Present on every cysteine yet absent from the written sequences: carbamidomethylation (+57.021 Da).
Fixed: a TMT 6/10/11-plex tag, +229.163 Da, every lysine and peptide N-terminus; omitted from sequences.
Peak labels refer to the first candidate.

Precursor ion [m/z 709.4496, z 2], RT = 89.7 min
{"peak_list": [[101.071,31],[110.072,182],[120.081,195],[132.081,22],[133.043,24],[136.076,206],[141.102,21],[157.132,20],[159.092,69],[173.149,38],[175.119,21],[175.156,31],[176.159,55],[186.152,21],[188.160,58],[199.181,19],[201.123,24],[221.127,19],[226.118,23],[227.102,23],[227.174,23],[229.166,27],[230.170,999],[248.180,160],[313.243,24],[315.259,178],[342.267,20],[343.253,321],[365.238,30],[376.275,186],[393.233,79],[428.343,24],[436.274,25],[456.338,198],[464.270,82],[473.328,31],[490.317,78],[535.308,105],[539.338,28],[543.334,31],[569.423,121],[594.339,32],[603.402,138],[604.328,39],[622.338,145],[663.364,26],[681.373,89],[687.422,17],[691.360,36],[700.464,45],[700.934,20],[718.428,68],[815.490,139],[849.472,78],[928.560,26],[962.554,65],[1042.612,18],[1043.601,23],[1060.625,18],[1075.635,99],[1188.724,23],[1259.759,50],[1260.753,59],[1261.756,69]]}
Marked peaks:
- 376.275: y1 +K
- 490.317: y2 +N
- 603.402: y3 +L
- 718.428: y4 +D
- 849.472: y5 +M
- 962.554: y6 +L
- 1075.635: y7 +L
- 343.253: b1 +I
- 456.338: b2 +L
- 569.423: b3 +L
- 700.464: b4 +M
- 815.490: b5 +D
- 1042.612: b7 +LN
- 315.259: a1
- 428.343: a2
- 700.934: prec-17^2
- 230.170: whole tag
Rank 1: ILLMDLNK
ID confidence: 99%
Elemental formula: C59[13C]8H118N12[15N]2O16S | Calculated monoisotopic mass: 1416.8780 Da | Intensity explained: 53% | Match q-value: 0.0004 | From protein: Paraoxonase (PON1, Q2KIW1) | Protein positions: 85-92 | Protein's organism: Bos taurus | Precursor neutral mass: 1416.885 Da

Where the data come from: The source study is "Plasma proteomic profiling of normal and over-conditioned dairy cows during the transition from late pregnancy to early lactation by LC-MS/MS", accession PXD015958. The sample originates from Bos taurus. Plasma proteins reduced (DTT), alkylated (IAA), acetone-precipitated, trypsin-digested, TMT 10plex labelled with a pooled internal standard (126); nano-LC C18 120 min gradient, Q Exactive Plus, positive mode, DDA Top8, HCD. Experimental condition: strain: Holstein; material: blood plasma. Digested with trypsin. For these measurements the instrument was Q Exactive Plus.